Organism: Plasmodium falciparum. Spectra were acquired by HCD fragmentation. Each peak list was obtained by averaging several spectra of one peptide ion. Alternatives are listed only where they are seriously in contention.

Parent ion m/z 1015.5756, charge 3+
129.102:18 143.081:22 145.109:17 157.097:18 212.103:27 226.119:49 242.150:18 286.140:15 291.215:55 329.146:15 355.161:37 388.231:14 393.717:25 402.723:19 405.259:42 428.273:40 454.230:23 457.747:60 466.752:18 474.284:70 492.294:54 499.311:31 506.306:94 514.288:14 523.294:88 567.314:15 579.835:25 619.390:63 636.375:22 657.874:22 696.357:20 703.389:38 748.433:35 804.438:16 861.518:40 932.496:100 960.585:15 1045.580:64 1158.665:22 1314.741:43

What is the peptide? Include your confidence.
(itraq4)-FLSPNTQIILSSATLPQEVLEITNK(itraq4) (confidence 0.99)

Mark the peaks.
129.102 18 ?
143.081 22 ?
145.109 17 tag ion
157.097 18 ?
212.103 27 PN internal
226.119 49 PQ internal
242.150 18 QI internal
286.140 15 ?
291.215 55 y1
329.146 15 ?
355.161 37 PQE internal
388.231 14 y2-17
393.717 25 ?
402.723 19 ?
405.259 42 b2
428.273 40 ?
454.230 23 PQEV internal
457.747 60 ?
466.752 18 ?
474.284 70 b3-18
492.294 54 b3
499.311 31 ?
506.306 94 y3
514.288 14 ?
523.294 88 ?
567.314 15 PQEVL internal
579.835 25 ?
619.390 63 y4
636.375 22 ?
657.874 22 y10^2
696.357 20 PQEVLE internal
703.389 38 b5
748.433 35 y5
804.438 16 b6
861.518 40 y6
932.496 100 b7
960.585 15 y7
1045.580 64 b8
1158.665 22 b9
1314.741 43 y10

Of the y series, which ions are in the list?
y1, y3, y4, y5, y6, y7 and y10.

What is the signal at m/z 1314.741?
It is y10 at m/z 1314.741: the last 10 residues (PQEVLEITNK), charge 1+.

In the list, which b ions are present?
b2, b3, b5, b6, b7, b8 and b9.